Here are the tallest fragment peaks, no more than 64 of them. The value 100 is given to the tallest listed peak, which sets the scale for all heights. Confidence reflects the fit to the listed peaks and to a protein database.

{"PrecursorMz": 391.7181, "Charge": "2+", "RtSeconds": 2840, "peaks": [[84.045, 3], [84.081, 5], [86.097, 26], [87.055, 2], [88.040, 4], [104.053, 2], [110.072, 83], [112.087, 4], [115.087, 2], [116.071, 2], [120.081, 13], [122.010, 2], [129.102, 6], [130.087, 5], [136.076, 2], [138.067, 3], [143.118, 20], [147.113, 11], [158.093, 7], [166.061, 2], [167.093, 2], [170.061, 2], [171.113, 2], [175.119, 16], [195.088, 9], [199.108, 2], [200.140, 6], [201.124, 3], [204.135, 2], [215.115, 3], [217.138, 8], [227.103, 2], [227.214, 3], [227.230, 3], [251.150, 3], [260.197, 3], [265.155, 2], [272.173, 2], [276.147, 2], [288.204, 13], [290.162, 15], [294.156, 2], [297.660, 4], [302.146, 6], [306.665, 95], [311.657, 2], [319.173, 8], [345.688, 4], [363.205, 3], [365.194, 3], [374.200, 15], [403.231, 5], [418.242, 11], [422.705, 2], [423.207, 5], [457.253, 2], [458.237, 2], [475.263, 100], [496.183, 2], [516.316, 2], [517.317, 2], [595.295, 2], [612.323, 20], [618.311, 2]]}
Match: GLHGVSGR [very strong, 99%]
PTMs: none
Formula: C32H55N13O10
Organism: Danio rerio
Specificity: one end was not made by the enzyme
Order not fixed by the main ion series: S6-G7
Fragment annotation: {"y1+": 175.119, "y3+": 319.173, "y4+": 418.242, "y5+": 475.263, "y6+": 612.323, "y6++": 306.665, "y7++": 363.205, "b2+": 171.113, "b4+": 365.194, "y1-NH3+": 158.093, "y2-NH3+": 215.115, "y3-NH3+": 302.146, "y5-H2O+": 457.253, "y5-NH3+": 458.237, "y6-NH3+": 595.295, "y6-H2O++": 297.660, "b3-H2O+": 290.162, "a2+": 143.118, "int(HG-CO)": 167.093, "int(HG)": 195.088, "int(LH)": 251.150, "int(HGV)": 294.156, "imm. L/I": 86.097, "imm. H": 110.072, "imm. R-NH3": 112.087}

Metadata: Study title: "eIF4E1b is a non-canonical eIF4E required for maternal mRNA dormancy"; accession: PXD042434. Sample origin: Danio rerio. The sample was digested using trypsin. Fragmentation = HCD.